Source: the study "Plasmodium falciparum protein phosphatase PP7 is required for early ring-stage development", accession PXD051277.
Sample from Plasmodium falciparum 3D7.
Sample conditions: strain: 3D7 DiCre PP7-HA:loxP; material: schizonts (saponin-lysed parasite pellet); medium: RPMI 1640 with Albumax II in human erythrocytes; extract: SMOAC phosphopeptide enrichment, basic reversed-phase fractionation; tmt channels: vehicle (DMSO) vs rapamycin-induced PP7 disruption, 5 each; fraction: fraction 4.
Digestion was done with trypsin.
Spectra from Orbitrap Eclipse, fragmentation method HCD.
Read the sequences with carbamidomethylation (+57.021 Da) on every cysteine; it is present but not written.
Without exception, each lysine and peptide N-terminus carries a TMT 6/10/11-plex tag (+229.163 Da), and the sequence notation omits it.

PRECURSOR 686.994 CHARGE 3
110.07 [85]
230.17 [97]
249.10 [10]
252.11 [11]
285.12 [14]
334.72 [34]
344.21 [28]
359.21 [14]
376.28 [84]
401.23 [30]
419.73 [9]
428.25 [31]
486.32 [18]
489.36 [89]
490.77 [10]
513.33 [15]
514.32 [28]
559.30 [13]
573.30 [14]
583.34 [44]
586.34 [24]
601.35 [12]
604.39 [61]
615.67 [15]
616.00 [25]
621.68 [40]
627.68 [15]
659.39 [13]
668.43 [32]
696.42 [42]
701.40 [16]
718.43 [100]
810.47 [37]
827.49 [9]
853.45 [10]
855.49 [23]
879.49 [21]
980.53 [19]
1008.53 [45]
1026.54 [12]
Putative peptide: NGLS[+79.9663]INS[+79.9663]EHNDLK (high, 99%)
Chemical formula: C75[13C]8H139N21[15N]2O33P2
Monoisotopic mass: 2057.9590 Da
Share of listed intensity explained: 67%
Protein: Zinc finger protein, putative (PF3D7_1468900, Q8IKE8)
Protein positions: 569-581
Taxon: Plasmodium falciparum
Precursor neutral mass: 2057.960 Da
Order not fixed by the main ion series: S4-E8
Assigned peaks:
m/z 110.07: H immonium
m/z 230.17: tag ion
m/z 252.11: HN internal
m/z 344.21: b1
m/z 376.28: y1
m/z 401.23: b2
m/z 419.73: y5-NH3++
m/z 428.25: y5++
m/z 486.32: a3
m/z 489.36: y2
m/z 514.32: b3
m/z 583.34: b4-H3PO4
m/z 604.39: y3
m/z 696.42: b5-H3PO4
m/z 701.40: y4-NH3
m/z 718.43: y4
m/z 810.47: b6-H3PO4
m/z 855.49: y5